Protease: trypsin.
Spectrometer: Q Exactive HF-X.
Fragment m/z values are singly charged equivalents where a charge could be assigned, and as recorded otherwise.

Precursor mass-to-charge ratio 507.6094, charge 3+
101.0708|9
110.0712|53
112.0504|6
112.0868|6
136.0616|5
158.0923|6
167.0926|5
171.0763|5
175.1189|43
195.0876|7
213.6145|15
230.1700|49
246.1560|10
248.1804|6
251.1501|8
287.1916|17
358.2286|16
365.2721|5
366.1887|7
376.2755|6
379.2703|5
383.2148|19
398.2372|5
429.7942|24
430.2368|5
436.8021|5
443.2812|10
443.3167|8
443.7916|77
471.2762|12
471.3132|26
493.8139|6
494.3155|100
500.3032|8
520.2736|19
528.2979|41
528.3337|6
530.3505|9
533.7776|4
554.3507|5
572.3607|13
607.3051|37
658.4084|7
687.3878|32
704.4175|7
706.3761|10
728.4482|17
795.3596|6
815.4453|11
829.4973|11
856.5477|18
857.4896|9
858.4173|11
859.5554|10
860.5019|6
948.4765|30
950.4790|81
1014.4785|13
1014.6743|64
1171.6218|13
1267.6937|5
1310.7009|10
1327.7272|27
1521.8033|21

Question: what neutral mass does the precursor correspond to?
With 1.00728 as the proton mass, (m/z − 1.00728) × 3 = 1519.806 Da.

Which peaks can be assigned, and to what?
Q immonium (101.0708), H immonium (110.0712), R-NH3 immonium (112.0868), y1-NH3 (158.0923), y1 (175.1189), whole tag (230.1700), y2 (246.1560), b2 (358.2286), y3-NH3 (366.1887), y3 (383.2148), a3 (443.3167), b3 (471.3132), y4 (520.2736), b4-H2O (554.3507), b4 (572.3607), y5 (607.3051), b5 (687.3878), y6 (706.3761), b6 (815.4453)

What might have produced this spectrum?
(tmt)-AGLTDQVSHHAR - 98%

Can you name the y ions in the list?
y1, y2, y3, y4, y5 and y6.

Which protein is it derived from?
Atlastin-2 (ATL2, Q8NHH9), residues 568 to 579.

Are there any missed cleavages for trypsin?
Zero.